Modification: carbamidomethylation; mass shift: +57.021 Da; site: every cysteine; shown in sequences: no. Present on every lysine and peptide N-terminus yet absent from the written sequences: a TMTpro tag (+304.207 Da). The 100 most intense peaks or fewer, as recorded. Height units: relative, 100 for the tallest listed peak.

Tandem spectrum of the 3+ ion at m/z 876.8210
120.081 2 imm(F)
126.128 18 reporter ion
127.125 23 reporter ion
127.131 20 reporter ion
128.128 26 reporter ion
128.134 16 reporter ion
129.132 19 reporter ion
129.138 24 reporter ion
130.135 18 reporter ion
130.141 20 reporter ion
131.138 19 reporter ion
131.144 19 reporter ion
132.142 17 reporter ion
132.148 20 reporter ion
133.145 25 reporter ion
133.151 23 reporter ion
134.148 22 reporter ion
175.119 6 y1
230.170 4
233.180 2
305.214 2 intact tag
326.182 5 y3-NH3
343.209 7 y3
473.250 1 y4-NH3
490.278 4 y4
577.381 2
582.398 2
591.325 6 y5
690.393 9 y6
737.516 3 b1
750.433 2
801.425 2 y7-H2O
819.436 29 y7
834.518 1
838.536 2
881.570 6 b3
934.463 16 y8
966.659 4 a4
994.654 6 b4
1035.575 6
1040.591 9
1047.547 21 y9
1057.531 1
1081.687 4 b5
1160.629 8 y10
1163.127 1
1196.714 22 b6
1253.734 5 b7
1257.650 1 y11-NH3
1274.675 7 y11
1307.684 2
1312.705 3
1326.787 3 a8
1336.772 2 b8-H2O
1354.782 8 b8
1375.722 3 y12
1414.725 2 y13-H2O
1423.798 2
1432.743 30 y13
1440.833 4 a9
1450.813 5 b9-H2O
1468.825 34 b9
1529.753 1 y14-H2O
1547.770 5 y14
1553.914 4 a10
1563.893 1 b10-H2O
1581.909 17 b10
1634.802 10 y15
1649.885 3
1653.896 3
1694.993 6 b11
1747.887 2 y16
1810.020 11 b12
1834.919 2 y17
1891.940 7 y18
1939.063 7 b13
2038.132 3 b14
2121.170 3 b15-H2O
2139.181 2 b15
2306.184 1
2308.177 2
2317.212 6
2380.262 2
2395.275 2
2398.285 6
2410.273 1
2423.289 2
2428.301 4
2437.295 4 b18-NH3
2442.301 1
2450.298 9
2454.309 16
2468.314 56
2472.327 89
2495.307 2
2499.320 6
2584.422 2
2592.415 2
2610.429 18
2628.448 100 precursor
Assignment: KGSISDGTNILDEVTFPAR - very high, 99%
Modifications: only the fixed ones | Elemental formula: C103[13C]14H192N26[15N]4O37 | Monoisotopic mass: 2627.4416 Da | Mass error: -0.2 ppm | Cleavages seen: 17 of 18 | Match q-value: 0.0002 | From protein: Megalencephalic leukoencephalopathy with subcortical cysts 1 homolog (Human) (Predicted) (Mlc1, A6K7I4) | Order not shown by the fragments: P17-A18

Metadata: The biological source of the sample is Rattus norvegicus. Sample details: material: hippocampus; time: young adult (8 weeks old at start); tmt mix: ethanol gavage and water gavage rats; fraction: 5. The digest was prepared with trypsin. The measurements were made on Q Exactive HF.